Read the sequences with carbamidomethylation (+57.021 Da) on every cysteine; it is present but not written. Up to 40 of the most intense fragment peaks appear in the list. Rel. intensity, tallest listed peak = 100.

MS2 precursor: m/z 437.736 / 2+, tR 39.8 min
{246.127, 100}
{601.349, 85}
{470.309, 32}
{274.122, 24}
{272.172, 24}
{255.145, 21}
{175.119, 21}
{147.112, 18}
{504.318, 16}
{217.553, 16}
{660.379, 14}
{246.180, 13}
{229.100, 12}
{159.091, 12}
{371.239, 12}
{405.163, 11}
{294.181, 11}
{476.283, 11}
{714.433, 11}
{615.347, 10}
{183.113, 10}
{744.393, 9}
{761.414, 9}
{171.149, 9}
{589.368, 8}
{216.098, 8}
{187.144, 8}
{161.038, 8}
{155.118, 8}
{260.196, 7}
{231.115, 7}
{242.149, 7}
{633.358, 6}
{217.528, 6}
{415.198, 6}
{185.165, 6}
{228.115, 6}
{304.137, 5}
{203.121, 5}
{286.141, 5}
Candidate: CLMVVPR, secure, 99%
Elemental formula: C37H67N11O9S2 | Intensity explained: 57% | Bond coverage: 6 of 6 | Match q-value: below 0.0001 | Protein match: Serpin B6 (SERPINB6, O02739) | Protein positions: 344-350 | Taxon: Bos taurus | Measured neutral mass: 873.457 Da | Residues whose order the peaks leave open: none
Fragment ions: 246.127 a2, 601.349 y5, 470.309 y4, 274.122 b2, 272.172 y2, 255.145 y2-NH3, 175.119 y1, 371.239 y3, 405.163 b3, 714.433 y6, 231.115 internal-MV, 203.121 internal-MV-CO

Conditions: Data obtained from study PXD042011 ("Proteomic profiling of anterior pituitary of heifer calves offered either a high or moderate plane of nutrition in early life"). The sample was obtained from Bos taurus. The sample: material: anterior pituitary; time: 21 weeks of age. The peptides result from digestion with trypsin. Fragmentation by HCD; spectra measured on Q Exactive HF.